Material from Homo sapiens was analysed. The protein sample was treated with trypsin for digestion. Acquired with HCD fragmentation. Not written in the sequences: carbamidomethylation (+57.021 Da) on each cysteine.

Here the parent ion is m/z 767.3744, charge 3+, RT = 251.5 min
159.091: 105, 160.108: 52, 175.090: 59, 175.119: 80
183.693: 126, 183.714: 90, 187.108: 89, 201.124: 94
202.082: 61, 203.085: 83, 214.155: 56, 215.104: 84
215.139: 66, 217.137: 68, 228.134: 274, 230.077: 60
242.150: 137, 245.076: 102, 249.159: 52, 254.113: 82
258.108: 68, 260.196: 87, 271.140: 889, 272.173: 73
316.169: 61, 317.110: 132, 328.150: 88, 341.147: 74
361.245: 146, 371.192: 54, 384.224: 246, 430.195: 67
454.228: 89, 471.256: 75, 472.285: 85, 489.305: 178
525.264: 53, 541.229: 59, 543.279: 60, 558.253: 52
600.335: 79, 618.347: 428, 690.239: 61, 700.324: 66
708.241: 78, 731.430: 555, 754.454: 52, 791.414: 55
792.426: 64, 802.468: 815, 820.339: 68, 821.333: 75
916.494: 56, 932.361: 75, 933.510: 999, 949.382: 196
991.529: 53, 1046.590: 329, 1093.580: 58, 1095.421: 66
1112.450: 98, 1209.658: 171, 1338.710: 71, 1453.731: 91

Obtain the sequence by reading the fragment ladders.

The precursor has m/z 767.3744 and charge 3+, which gives a neutral mass of 2299.101 Da.

y series, read from the C-terminus, starting from water plus a proton (19.018):
y2 260.196: +241.178 = maybe K + L/I; order not shown
y3 361.245: +101.049 = T
y4 489.305: +128.060 = Q
y5 618.347: +129.042 = E
y6 731.430: +113.083 = L/I
y7 802.468: +71.038 = A
y8 933.510: +131.042 = M
y9 1046.590: +113.080 = L/I
y10 1209.658: +163.068 = Y
y11 1338.710: +129.052 = E
y12 1453.731: +115.021 = D
Last y -> MH+ (whole peptide): 846.38 = a gap that this step does not resolve

b ions, from the N-terminus, starting at a proton (1.007):
b2 271.140: +270.133 = maybe N + R; order not shown
b3 384.224: +113.084 = L/I
b4 471.256: +87.032 = S
b6 700.324: +229.068 = maybe D + N; order not shown

Across the two ladders, b 700.324 to the complement of y 1453.731: 147.06 = F

These singly charged ions give only part of the sequence: (270.133 Da)LS(229.068 Da)FDEYLMALEQT(241.178 Da). I and L are not distinguished.

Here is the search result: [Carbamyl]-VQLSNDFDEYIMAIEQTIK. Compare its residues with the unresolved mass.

The gap of 270.133 is [Carbamyl]-VQ, calculated 270.133.
The gap of 229.068 is ND, calculated 229.070.
The gap of 241.178 is IK, calculated 241.179.
Whole peptide: calculated 2299.104 Da, measured 2299.101.

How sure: almost certain
Peak identities:
int(MA-CO): 175.090
int(LS): 201.124
int(SN): 202.082
int(MA): 203.085
int(QL-CO): 214.155
int(TI): 215.139
int(ND): 230.077
int(QL): 242.150
int(DE): 245.076
b2-NH3: 254.113
int(EQ): 258.108
y2: 260.196
b2: 271.140
int(IMA): 316.169
int(SND): 317.110
y3: 361.245
int(IEQ): 371.192
b3: 384.224
int(LSND): 430.195
b4-NH3: 454.228
b4: 471.256
y4: 489.305
y5-H2O: 600.335
y5: 618.347
b6: 700.324
y6: 731.430
y7: 802.468
y8: 933.510
y9: 1046.590
y10: 1209.658
y11: 1338.710
y12: 1453.731